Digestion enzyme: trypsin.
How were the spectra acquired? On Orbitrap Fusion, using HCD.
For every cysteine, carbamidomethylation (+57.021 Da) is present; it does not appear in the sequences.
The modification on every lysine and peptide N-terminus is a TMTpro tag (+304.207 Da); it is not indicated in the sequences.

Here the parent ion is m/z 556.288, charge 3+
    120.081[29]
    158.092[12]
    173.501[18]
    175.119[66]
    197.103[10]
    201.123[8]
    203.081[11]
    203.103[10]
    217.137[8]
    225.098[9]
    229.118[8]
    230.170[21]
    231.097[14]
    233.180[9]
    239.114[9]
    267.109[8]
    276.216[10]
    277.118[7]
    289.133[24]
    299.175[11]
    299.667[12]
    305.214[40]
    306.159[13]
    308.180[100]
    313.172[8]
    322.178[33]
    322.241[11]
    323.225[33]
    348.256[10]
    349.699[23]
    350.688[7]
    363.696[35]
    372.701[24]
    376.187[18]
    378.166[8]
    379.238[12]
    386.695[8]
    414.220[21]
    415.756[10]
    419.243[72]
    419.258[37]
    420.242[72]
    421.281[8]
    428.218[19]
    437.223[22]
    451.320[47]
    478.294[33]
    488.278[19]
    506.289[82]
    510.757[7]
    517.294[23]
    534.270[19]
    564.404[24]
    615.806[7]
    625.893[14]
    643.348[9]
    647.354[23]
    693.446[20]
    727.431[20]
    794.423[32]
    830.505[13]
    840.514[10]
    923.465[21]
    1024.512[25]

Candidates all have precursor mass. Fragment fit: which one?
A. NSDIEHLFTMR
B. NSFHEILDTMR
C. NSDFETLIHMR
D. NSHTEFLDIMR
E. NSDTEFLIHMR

Answer: D

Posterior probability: 0.99
Peaks accounted for:
120.08,imm. F
158.09,y1-NH3
175.12,y1
197.10,int SH-CO
201.12,int LD-CO
203.10,int TE-CO
225.10,int SH
229.12,int LD
231.10,int TE
239.11,int HT
277.12,int EF
289.13,y2-NH3
305.21,intact tag
306.16,y2
313.17,b3-H2O++
322.18,b3++
363.70,b4-H2O++
372.70,b4++
376.19,int FLD
378.17,int TEF
419.24,y3
419.26,b1
428.22,b5-H2O++
437.22,b5++
478.29,a2
488.28,b2-H2O
506.29,b2
510.76,b6++
534.27,y4
615.81,b8-H2O++
643.35,b3
647.35,y5
794.42,y6
923.47,y7
1024.51,y8